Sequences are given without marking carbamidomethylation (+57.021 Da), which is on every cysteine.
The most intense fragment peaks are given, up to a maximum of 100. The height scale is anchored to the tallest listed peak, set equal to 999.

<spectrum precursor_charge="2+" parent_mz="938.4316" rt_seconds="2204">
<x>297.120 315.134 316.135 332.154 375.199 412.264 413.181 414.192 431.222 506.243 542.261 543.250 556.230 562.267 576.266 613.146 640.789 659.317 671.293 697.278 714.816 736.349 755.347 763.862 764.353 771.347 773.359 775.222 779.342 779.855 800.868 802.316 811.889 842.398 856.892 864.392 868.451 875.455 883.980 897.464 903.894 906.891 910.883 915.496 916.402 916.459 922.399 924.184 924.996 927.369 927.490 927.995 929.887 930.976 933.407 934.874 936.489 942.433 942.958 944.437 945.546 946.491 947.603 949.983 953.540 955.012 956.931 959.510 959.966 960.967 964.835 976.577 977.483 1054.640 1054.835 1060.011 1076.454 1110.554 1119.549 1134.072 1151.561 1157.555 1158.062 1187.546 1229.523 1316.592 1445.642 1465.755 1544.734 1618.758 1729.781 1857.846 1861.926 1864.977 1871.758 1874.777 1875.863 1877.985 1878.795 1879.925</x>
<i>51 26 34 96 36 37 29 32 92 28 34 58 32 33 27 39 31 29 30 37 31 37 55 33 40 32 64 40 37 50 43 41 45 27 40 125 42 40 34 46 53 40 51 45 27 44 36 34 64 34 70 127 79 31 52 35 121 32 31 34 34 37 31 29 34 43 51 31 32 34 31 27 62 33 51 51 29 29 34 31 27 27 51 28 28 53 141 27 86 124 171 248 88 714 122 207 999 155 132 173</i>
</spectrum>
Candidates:
#1 FGIGMNTDHTLEEVGQQ [99%]
Modifications: none; Calculated monoisotopic mass: 1874.8469 Da; Error: +0.9 ppm; Matched intensity: 16%; Cleavages seen: 8 of 16; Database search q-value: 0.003; Protein: RNA polymerase sigma factor RpoD (rpoD, P52324); Position in protein: 602-618; Protein's organism: Caulobacter vibrioides
Labelled peaks:
* 1729.78 = b16
* 1445.64 = b13
* 332.15 = y3
* 431.22 = y4
* 1544.73 = b14
* 543.25 = y5-NH3
* 1316.59 = b12
* 779.86 = y14++
* 764.35 = b14-NH3++
* 856.89 = b16-NH3++
* 375.20 = b4
* 542.26 = y5-H2O
* 763.86 = b14-H2O++
* 414.19 = y4-NH3
* 714.82 = b13-NH3++
* 671.29 = y6-H2O
* 506.24 = b5
* 1187.55 = b11
* 315.13 = y3-NH3

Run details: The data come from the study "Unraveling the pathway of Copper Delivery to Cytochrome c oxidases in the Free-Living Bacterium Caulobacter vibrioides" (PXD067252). Species: Caulobacter vibrioides NA1000. Digest: trypsin. The mass spectrometer used for acquisition was timsTOF Pro.